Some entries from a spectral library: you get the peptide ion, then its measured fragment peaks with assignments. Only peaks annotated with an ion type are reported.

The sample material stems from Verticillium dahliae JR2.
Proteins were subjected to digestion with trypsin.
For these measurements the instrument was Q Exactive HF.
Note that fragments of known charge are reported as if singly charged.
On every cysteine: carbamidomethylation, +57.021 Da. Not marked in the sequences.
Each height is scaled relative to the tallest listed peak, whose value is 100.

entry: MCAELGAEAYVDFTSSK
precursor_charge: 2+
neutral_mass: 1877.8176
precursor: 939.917
m_z: [147.113, 201.088, 204.080, 216.135, 232.077, 234.145, 243.133, 258.109, 264.083, 292.078, 314.171, 321.176, 329.148, 361.118, 363.115, 378.167, 422.228, 464.162, 474.201, 492.155, 569.296, 577.244, 605.253, 662.268, 684.322, 733.313, 783.389, 946.455, 1017.487, 1146.527, 1217.568, 1256.569, 1274.590, 1387.677, 1499.705, 1516.721, 1587.764]
RelativeIntensity: [2, 3, 4, 2, 11, 3, 2, 2, 11, 54, 6, 10, 2, 34, 37, 2, 15, 7, 9, 22, 27, 4, 2, 2, 32, 2, 22, 24, 33, 34, 27, 4, 100, 32, 2, 12, 21]
annotation: ["y_1", "int. AE", "int. CA-CO", "y_2-H2O", "int. CA", "y_2", "int. EL", "int. GAE", "a_2", "b_2", "int. AEL", "y_3", "int. GAEA", "int. CAE", "b_3", "int. YVD", "y_4", "a_4", "int. CAEL", "b_4", "y_5", "a_5", "b_5", "b_6", "y_6", "b_7", "y_7", "y_8", "y_9", "y_10", "y_11", "y_12-H2O", "y_12", "y_13", "y_14-NH3", "y_14", "y_15"]
ID confidence: 99%

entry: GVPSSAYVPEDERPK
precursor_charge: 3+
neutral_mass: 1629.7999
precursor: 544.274
m_z: [129.103, 130.086, 136.076, 147.114, 157.097, 167.082, 185.092, 227.104, 235.109, 244.165, 254.114, 272.126, 322.138, 343.162, 409.172, 506.226, 529.312, 605.296, 627.274, 644.336, 773.383, 870.435, 969.494]
RelativeIntensity: [38, 2, 13, 6, 6, 2, 2, 2, 2, 3, 10, 3, 2, 9, 1, 19, 9, 8, 2, 12, 11, 100, 10]
annotation: ["a_2", "y_1-NH3", "Y immonium", "y_1", "b_2", "int. PS-H2O", "int. PS", "int. PE", "int. AY", "y_2", "int. PSS-H2O", "int. PSS", "int. SAY", "int. PSSA", "int. SSAY", "int. PSSAY", "y_4", "int. PSSAYV", "int. PEDER", "y_5", "y_6", "y_7", "y_8"]
ID confidence: 99%

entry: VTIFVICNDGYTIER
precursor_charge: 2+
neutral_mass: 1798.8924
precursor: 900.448
m_z: [173.128, 175.119, 183.113, 187.145, 201.124, 215.138, 219.150, 230.078, 233.165, 247.144, 261.160, 296.197, 304.161, 314.208, 360.227, 362.207, 433.282, 443.264, 461.278, 518.291, 542.331, 560.345, 738.379, 853.404, 967.453, 1127.477, 1240.560, 1339.633, 1486.688, 1599.787]
RelativeIntensity: [4, 7, 10, 3, 9, 3, 14, 11, 8, 9, 13, 33, 4, 12, 5, 11, 11, 2, 18, 10, 8, 4, 35, 5, 19, 88, 100, 33, 28, 3]
annotation: ["a_2", "y_1", "b_2-H2O", "int. TI-CO", "b_2", "int. TI", "int. FV-CO", "int. ND", "int. IF-CO", "int. FV", "int. IF", "b_3-H2O", "y_2", "b_3", "int. IFV", "int. TIF", "a_4", "b_4-H2O", "b_4", "y_4", "b_5-H2O", "b_5", "y_6", "y_7", "y_8", "y_9", "y_10", "y_11", "y_12", "y_13"]
ID confidence: 90%

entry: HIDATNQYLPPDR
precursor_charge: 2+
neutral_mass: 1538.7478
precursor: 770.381
m_z: [110.072, 175.119, 223.155, 251.150, 348.167, 366.179, 387.199, 437.215, 466.239, 467.227, 484.252, 597.340, 652.307, 760.398, 761.867, 888.468, 915.430, 926.397, 943.426, 1002.495, 1028.512, 1056.502, 1103.544, 1174.585, 1271.602, 1289.616, 1402.687, 1539.760]
RelativeIntensity: [56, 32, 100, 57, 11, 12, 5, 10, 3, 14, 79, 8, 3, 10, 2, 3, 2, 3, 11, 10, 2, 17, 15, 27, 5, 92, 33, 37]
annotation: ["H immonium", "y_1", "a_2", "b_2", "b_3-H2O", "b_3", "y_3", "b_4", "y_4-H2O", "y_4-NH3", "y_4", "y_5", "b_6", "y_6", "precursor-NH3^2", "y_7", "a_8", "b_8-NH3", "b_8", "y_8", "a_9", "b_9", "y_9", "y_10", "y_11-H2O", "y_11", "y_12", "precursor"]
ID confidence: 99%

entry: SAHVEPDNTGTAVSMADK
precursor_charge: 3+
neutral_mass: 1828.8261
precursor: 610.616
m_z: [129.103, 130.086, 145.097, 147.113, 159.077, 171.113, 173.092, 191.085, 201.123, 209.140, 213.087, 216.100, 219.080, 229.119, 237.134, 262.141, 278.126, 296.136, 327.129, 333.176, 348.166, 366.178, 367.209, 395.203, 425.690, 428.175, 431.214, 464.214, 467.206, 476.212, 524.248, 546.234, 551.250, 555.245, 644.805, 650.319, 721.354, 736.324, 822.403, 850.371, 861.414, 879.428, 962.463, 1008.441]
RelativeIntensity: [21, 6, 4, 20, 4, 3, 6, 6, 12, 4, 12, 3, 6, 17, 13, 25, 25, 64, 15, 31, 12, 11, 4, 35, 5, 4, 5, 21, 14, 6, 100, 4, 99, 4, 4, 69, 61, 31, 33, 33, 28, 32, 7, 5]
annotation: ["y_1-H2O", "y_1-NH3", "int. TA-CO", "y_1", "b_2", "int. AV", "int. TA", "int. SM-CO", "int. VE-CO", "int. HV-CO", "int. PD", "int. NT", "int. SM", "int. VE", "int. HV", "y_2", "b_3-H2O", "b_3", "int. PDN", "y_3", "int. HVE-H2O", "int. HVE", "a_4", "b_4", "b_8^2", "int. PDNT", "y_9-H2O^2", "y_4", "b_9-H2O^2", "b_9^2", "b_5", "b_11-H2O^2", "y_5", "b_11^2", "y_13-H2O^2", "y_6", "y_7", "b_7", "y_8", "b_8", "y_9-H2O", "y_9", "y_10-H2O", "b_10"]
ID confidence: 99%